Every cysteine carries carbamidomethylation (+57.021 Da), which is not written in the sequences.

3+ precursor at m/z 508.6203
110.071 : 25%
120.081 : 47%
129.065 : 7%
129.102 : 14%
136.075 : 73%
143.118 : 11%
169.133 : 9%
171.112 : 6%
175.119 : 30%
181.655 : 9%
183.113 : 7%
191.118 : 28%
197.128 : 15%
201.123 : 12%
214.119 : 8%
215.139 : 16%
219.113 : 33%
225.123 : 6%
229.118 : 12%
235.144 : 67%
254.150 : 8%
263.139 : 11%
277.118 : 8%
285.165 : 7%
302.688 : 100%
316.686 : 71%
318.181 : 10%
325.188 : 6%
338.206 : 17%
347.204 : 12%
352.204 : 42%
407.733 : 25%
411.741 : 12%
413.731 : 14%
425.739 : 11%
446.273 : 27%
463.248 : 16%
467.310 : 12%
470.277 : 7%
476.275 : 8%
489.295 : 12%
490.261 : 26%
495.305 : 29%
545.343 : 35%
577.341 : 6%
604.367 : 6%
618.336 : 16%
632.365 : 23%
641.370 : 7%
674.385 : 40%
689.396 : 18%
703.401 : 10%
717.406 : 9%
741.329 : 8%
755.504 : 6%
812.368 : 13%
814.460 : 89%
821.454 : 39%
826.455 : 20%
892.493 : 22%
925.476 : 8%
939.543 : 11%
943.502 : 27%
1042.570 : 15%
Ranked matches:
  AGRPLHAFEVVATR [0.99]
Elemental formula: C68H110N22O18 | Mass error: +1.5 ppm | Share of listed intensity explained: 40% | Species: Mycobacterium tuberculosis | Order not shown by the fragments: A1-G2, P4-L5, A12-T13
Fragment assignments: 110.07 = imm(H), 120.08 = imm(F), 129.07 = b2, 175.12 = y1, 285.17 = b3, 316.69 = b6²⁺, 347.20 = y3, 352.20 = b7²⁺, 425.74 = b8²⁺, 446.27 = y4, 467.31 = a5, 490.26 = b9²⁺, 495.31 = b5, 545.34 = y5, 604.37 = a6, 632.37 = b6, 674.39 = y6, 689.40 = y12-H2O²⁺, 703.40 = b7, 821.45 = y7, 892.49 = y8

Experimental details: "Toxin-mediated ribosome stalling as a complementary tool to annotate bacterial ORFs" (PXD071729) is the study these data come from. The sample is from Mycobacterium tuberculosis H37Rv. The peptides result from digestion with trypsin. The data come from Orbitrap Eclipse.